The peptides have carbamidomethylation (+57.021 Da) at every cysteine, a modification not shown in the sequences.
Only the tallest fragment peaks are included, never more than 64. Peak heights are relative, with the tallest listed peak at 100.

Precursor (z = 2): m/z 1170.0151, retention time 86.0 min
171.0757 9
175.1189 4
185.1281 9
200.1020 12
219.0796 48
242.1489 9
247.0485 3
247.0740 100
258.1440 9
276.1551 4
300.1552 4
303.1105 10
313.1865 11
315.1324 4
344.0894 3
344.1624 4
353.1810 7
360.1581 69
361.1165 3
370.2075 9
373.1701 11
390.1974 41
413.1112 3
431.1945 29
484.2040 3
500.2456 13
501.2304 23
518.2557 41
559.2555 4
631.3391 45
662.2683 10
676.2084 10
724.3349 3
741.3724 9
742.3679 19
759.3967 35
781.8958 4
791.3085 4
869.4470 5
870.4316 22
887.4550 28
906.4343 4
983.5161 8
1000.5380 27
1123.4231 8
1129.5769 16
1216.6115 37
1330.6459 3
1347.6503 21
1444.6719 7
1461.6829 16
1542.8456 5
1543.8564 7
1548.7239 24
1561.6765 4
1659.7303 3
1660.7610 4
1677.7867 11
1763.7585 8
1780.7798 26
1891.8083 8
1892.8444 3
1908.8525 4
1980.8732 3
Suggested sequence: [Acetyl]-M[Oxidation]LAQCESNMSELQQLQNEK
Estimated confidence: medium, 80%
Lower-ranked matches: [Acetyl]-M[Oxidation]LQACESNMSELQQLQNEK, very low, 15%
Two adjacent residues could be the other way round.
Neutral mass: 2338.016 Da
Fragment ions under the best match:
y2: 276.1551
y3: 390.1974
y4: 518.2557
y5: 631.3391
y6: 759.3967
y7: 887.4550
y8: 1000.5380
y9: 1129.5769
y10: 1216.6115
y11: 1347.6503
y12: 1461.6829
y13: 1548.7239
y14: 1677.7867
b5: 662.2683
b6: 791.3085
b9: 1123.4231
y2-H2O: 258.1440
y3-NH3: 373.1701
y4-H2O: 500.2456
y4-NH3: 501.2304
y6-NH3: 742.3679
y7-H2O: 869.4470
y7-NH3: 870.4316
y8-NH3: 983.5161
y12-NH3: 1444.6719
y14-NH3: 1660.7610
int. LA: 185.1281
int. AQ: 200.1020
int. MS: 219.0796
int. LQ: 242.1489
int. LAQ: 313.1865
int. LQQ: 370.2075

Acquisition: Sample species: Homo sapiens. Sample conditions: clinical group: rheumatoid arthritis; material: CD4+ T cells; treatment: tocilizumab; time: 4 months; method: LC-MS/MS Q Exactive. Spectra were acquired by HCD fragmentation.